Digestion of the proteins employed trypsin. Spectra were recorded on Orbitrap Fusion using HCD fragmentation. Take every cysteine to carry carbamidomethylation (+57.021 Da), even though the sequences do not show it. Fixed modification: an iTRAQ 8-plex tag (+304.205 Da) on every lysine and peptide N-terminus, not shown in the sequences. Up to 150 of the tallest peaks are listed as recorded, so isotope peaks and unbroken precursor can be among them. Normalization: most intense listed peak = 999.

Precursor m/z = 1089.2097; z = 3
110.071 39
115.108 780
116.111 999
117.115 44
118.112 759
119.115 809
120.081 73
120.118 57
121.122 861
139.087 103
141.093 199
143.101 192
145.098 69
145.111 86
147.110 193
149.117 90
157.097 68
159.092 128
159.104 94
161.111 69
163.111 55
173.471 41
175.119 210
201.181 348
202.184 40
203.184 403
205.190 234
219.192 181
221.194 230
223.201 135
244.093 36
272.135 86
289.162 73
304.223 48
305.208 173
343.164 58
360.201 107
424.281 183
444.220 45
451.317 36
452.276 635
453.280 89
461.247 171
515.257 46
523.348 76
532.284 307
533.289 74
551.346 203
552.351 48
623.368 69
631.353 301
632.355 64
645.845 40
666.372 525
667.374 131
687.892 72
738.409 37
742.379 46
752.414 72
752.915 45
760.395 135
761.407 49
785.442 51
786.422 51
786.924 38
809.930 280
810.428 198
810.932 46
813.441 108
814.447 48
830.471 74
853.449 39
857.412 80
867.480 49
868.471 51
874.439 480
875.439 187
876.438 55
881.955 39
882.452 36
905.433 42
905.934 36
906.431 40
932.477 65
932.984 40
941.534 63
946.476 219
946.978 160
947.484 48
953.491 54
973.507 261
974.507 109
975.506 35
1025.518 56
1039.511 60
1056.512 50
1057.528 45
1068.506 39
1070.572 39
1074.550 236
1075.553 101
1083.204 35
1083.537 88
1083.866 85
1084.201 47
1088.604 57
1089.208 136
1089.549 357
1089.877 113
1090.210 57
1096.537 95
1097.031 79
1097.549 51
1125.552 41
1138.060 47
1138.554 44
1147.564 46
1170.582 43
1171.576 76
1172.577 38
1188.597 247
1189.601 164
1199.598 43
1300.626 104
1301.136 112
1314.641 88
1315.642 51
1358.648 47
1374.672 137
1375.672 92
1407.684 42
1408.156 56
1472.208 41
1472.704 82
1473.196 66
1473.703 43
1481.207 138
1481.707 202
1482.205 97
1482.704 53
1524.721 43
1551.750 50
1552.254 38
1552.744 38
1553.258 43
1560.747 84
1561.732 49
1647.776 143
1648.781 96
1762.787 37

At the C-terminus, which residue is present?
Arginine, i.e. R.

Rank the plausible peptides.
FVDFKEEDSGEWNTVNEVATANR
Confidence in the match: very high

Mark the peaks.
115.108 -> reporter, 116.111 -> reporter, 117.115 -> reporter, 118.112 -> reporter, 119.115 -> reporter, 120.118 -> reporter, 121.122 -> reporter, 159.092 -> immonium W, 175.119 -> y1, 244.093 -> internal-NE, 272.135 -> y2-NH3, 289.162 -> y2, 360.201 -> y3, 424.281 -> a1, 444.220 -> y4-NH3, 452.276 -> b1, 453.280 -> b1 M+1, 461.247 -> y4, 515.257 -> y5-NH3, 523.348 -> a2, 532.284 -> y5, 533.289 -> y5 M+1, 551.346 -> b2, 552.351 -> b2 M+1, 623.368 -> b5++, 631.353 -> y6, 632.355 -> y6 M+1, 666.372 -> b3, 667.374 -> b3 M+1, 687.892 -> b6++, 742.379 -> y7-H2O, 752.414 -> b7++, 752.915 -> b7++ M+1, 760.395 -> y7, 809.930 -> b8++, 810.428 -> b8++ M+1, 810.932 -> b8++ M+2, 813.441 -> b4, 814.447 -> b4 M+1, 853.449 -> b9++, 857.412 -> y8-NH3, 874.439 -> y8, 875.439 -> y8 M+1, 876.438 -> y8 M+2, 881.955 -> b10++, 882.452 -> b10++ M+1, 946.476 -> b11++, 946.978 -> b11++ M+1, 947.484 -> b11++ M+2, 973.507 -> y9, 974.507 -> y9 M+1, 975.506 -> y9 M+2, 1039.511 -> b12++, 1074.550 -> y10, 1075.553 -> y10 M+1, 1083.204 -> prec-H2O+++, 1083.537 -> prec-NH3+++, 1083.866 -> prec-NH3+++ M+1, 1084.201 -> prec-NH3+++ M+2, 1089.208 -> prec+++, 1089.549 -> prec+++ M+1, 1089.877 -> prec+++ M+2, 1090.210 -> prec+++ M+3, 1096.537 -> b13++, 1097.031 -> b13++ M+1, 1138.060 -> b14-H2O++, 1138.554 -> b14-H2O++ M+1, 1170.582 -> y11-H2O, 1171.576 -> y11-NH3, 1172.577 -> y11-NH3 M+1, 1188.597 -> y11, 1189.601 -> y11 M+1, 1300.626 -> y20++, 1301.136 -> y20++ M+1, 1374.672 -> y12, 1375.672 -> y12 M+1, 1407.684 -> y22++, 1560.747 -> y14, 1647.776 -> y15, 1648.781 -> y15 M+1, 1762.787 -> y16

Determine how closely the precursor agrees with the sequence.
The calculated m/z comes out at 1089.2122, for an error of -2.3 ppm.